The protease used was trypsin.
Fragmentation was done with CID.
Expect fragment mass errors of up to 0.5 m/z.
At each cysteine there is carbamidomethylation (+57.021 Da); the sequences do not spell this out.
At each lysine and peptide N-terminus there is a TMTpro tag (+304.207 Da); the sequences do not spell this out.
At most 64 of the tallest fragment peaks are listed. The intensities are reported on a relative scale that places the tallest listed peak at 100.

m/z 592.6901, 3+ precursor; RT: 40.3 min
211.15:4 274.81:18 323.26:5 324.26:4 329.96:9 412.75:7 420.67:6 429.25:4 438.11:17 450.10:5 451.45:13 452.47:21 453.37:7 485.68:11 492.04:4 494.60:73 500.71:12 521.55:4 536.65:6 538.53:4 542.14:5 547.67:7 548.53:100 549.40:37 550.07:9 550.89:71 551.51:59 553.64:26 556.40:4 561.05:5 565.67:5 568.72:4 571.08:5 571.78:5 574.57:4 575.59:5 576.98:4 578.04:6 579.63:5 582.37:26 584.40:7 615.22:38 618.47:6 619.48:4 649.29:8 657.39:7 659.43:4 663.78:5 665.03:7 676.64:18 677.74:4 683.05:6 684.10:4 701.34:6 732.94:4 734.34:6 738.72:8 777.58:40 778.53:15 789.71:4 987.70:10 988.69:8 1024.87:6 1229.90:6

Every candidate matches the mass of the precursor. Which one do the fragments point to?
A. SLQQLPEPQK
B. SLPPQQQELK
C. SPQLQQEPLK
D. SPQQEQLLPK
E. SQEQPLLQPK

E fits best. How many b and y ions match? 3 for A, 1 for B, 1 for C, 3 for D and 9 for E.

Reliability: confident, 99%
Fragment annotation:
- y(1), 451.45
- y(2), 548.53
- y(2)(2+), 274.81
- y(3), 676.64
- y(4), 789.71
- y(6)(2+), 500.71
- b(4), 777.58
- b(5)(2+), 438.11
- b(6), 987.70
- b(6)(2+), 494.60
- b(7)(2+), 550.89
- b(8)(2+), 615.22
- b(6)-18(2+), 485.68
- y(2) M+1, 549.40
- y(3) M+1, 677.74
- b(4) M+1, 778.53
- b(6) M+1, 988.69